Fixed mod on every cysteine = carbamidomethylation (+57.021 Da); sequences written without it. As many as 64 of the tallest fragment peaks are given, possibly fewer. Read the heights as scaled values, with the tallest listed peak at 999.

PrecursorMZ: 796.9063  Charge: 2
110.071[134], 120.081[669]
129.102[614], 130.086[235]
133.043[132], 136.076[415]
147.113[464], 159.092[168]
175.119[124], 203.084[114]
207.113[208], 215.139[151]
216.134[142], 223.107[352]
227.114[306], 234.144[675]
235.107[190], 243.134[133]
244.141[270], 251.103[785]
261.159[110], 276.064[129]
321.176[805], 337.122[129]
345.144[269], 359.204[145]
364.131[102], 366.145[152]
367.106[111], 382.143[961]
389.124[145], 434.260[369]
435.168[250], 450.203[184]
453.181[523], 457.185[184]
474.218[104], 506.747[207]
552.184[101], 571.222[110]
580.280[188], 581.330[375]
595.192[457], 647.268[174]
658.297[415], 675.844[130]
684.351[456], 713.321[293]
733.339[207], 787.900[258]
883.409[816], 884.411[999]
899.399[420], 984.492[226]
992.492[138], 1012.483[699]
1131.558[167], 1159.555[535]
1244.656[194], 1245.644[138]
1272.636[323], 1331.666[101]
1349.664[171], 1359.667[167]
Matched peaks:
- y1, 147.113
- y2, 234.144
- y3, 321.176
- y4, 434.260
- y5, 581.330
- y11, 1349.664
- b2, 244.141
- b6, 713.321
- b7, 899.399
- b7^2+, 450.203
- b8, 1012.483
- b8^2+, 506.747
- b9, 1159.555
- b9^2+, 580.280
- b10, 1272.636
- b11, 1359.667
- y1-H2O, 129.102
- y1-NH3, 130.086
- y2-H2O, 216.134
- y11-H2O, 1331.666
- b2-NH3, 227.114
- a8, 984.492
- a9, 1131.558
- parent-H2O^2+, 787.900
- int. IF, 261.159
- imm F, 120.081
- imm W, 159.092
What it could be:
* SRPNEEWIFLSSK - confident, 99%
Mods: none
Chemical formula: C72H109N19O22
Monoisotopic mass: 1591.7995 Da
Cleavages seen: 8 of 12
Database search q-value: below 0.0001
From protein: GDP-L-fucose synthase (NEMVEDRAFT_v1g124032, A7SMS4)
Location: 42-54
Species: Nematostella vectensis

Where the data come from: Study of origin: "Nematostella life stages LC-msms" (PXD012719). Source species: Nematostella vectensis. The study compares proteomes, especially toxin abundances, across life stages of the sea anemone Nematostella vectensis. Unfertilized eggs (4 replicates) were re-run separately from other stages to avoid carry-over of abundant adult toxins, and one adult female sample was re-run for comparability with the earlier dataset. The protein sample was treated with trypsin for digestion. Instrument: Q Exactive, HCD.